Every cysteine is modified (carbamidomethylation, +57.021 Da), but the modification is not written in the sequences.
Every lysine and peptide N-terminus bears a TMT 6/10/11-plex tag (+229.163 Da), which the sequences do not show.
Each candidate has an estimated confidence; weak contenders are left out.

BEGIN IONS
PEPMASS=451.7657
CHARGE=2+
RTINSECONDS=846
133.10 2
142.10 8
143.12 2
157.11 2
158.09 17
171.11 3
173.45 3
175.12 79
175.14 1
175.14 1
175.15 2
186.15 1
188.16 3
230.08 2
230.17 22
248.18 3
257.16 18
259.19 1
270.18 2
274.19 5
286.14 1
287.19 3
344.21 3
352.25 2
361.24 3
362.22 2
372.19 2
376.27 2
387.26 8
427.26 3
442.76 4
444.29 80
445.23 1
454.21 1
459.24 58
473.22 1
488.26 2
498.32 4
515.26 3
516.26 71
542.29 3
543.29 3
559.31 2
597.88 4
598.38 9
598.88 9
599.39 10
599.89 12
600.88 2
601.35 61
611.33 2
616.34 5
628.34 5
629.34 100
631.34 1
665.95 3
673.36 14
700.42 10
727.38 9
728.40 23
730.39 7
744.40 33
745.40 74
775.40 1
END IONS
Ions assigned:
175.12 → y1 +R
274.19 → y2 +V
444.29 → y4 +GL
559.31 → y5 +D
616.34 → y6 +G
287.19 → b1 +G
344.21 → b2 +G
459.24 → b3 +D
516.26 → b4 +G
629.34 → b5 +L
157.11 → y1-H2O
158.09 → y1-NH3
257.16 → y2-NH3
427.26 → y4-NH3
542.29 → y5-NH3
611.33 → b5-H2O
259.19 → a1
488.26 → a4
601.35 → a5
442.76 → p-H2O²⁺
143.12 → internal-GL-CO
171.11 → internal-GL
230.08 → internal-GDG
270.18 → internal-GLV
286.14 → internal-DGL
230.17 → cleaved tag
Rank 1: GGDGLVR (almost certain, 99%)
Formula: C35[13C]4H68N11[15N]O12 | Calculated monoisotopic mass: 901.5184 Da | Precursor error: -1.7 ppm | Cleavages seen: 6 of 6 | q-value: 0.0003 | Precursor neutral mass: 901.517 Da | Order not fixed by the main ion series: none

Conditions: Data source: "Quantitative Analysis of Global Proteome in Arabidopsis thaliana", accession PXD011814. Organism(s): Arabidopsis thaliana. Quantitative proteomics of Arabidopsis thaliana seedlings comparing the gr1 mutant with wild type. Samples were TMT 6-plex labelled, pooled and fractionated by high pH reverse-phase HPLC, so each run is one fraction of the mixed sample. Sample details: material: seedling. Digestion was done with trypsin. MS2 spectra: HCD, acquired on Q Exactive.